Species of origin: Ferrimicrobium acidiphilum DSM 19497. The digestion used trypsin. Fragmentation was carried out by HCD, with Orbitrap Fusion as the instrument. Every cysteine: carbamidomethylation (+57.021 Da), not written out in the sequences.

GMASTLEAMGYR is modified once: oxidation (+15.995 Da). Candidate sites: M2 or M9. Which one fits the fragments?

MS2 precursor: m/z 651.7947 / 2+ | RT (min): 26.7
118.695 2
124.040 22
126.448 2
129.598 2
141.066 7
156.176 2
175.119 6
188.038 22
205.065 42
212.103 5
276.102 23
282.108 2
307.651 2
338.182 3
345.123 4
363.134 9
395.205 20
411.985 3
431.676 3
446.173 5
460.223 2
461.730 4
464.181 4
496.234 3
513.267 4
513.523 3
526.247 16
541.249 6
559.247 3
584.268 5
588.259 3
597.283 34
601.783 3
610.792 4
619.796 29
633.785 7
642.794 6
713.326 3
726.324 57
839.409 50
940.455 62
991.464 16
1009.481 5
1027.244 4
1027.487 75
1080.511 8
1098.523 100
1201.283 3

The modification resides on M2; written in full, GM[+15.9949]ASTLEAMGYR. The assignment to M2 agrees with y8 at 940.455, y9 at 1027.487 and y10 at 1098.523, while the assignment to M9 does not.

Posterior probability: 0.99
Annotated peaks:
175.12 → y1
338.18 → y2
395.21 → y3
526.25 → y4
597.28 → y5
726.32 → y6
839.41 → y7
940.46 → y8
1027.49 → y9
1098.52 → y10
205.07 → b2
276.10 → b3
363.13 → b4
464.18 → b5
461.73 → y8-H2O 2+
1009.48 → y9-H2O
1080.51 → y10-H2O
541.25 → y10-NH3 2+
141.07 → b2-CH4SO
212.10 → b3-CH4SO
345.12 → b4-H2O
446.17 → b5-H2O
513.27 → b6-CH4SO
619.80 → precursor-CH4SO 2+
642.79 → precursor-H2O 2+